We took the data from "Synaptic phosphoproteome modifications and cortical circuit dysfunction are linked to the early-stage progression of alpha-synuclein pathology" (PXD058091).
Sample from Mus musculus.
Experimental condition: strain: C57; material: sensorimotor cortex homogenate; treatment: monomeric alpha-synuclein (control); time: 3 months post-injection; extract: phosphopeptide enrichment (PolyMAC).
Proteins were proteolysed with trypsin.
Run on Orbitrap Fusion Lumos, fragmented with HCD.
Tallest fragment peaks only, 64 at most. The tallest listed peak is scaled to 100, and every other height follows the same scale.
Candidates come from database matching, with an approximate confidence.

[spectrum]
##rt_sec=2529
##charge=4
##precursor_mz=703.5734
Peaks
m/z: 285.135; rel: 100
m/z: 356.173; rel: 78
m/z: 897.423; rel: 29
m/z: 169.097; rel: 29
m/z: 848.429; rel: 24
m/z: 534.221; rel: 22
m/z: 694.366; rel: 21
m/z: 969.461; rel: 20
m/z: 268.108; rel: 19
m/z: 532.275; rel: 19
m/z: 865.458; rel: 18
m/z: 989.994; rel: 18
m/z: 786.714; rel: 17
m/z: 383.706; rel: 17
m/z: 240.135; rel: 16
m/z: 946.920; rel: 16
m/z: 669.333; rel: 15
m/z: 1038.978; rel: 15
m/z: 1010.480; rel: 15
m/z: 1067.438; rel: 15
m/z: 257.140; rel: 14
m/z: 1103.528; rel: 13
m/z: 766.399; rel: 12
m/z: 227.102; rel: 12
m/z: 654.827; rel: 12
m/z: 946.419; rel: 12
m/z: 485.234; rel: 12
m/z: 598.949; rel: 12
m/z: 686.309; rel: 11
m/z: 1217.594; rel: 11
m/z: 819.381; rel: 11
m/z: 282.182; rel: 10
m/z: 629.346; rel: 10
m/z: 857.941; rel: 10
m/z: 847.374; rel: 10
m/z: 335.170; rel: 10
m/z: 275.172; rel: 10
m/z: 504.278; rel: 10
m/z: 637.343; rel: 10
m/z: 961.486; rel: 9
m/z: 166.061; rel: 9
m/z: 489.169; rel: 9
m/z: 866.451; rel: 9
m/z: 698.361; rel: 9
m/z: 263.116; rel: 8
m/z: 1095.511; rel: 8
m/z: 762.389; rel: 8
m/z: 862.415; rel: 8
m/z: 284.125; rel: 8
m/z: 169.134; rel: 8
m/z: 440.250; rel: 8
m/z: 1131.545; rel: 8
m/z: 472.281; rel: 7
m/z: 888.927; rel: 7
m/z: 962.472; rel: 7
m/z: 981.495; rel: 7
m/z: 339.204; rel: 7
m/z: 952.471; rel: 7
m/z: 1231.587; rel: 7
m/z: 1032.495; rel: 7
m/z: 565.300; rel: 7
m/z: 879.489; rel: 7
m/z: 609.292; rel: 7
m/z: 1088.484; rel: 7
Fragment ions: 169.10 int AP, 227.10 int PE, 240.14 int APA, 257.14 a(2), 282.18 int PAL, 284.13 int GPE, 285.14 b(2), 335.17 y(7)^2+, 339.20 int PALG, 356.17 b(3), 532.28 y(6), 565.30 int PALGPE, 609.29 y(13)-98^2+, 637.34 b(6), 669.33 y(7), 694.37 b(7), 819.38 y(24)^3+, 848.43 y(9)-17, 865.46 y(9), 897.42 y(18)-98^2+, 946.42 y(18)^2+, 946.92 y(18)^2+ M+1, 1010.48 y(20)-98^2+, 1038.98 y(21)-98^2+, 1095.51 y(22)-98^2+, 1217.59 y(13)-98
Possible sequences:
1. FHAPALGPEPAART[Phospho]PEGS[Phospho]PVHGSGPSK [highly likely]
PTMs: phosphorylation on T14 and phosphorylation on S18; Chemical formula: C117H181N35O42P2; Calculated monoisotopic mass: 2810.2579 Da; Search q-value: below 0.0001; From protein: Adenomatous polyposis coli protein 2 (Apc2, Q9Z1K7); Species: Mus musculus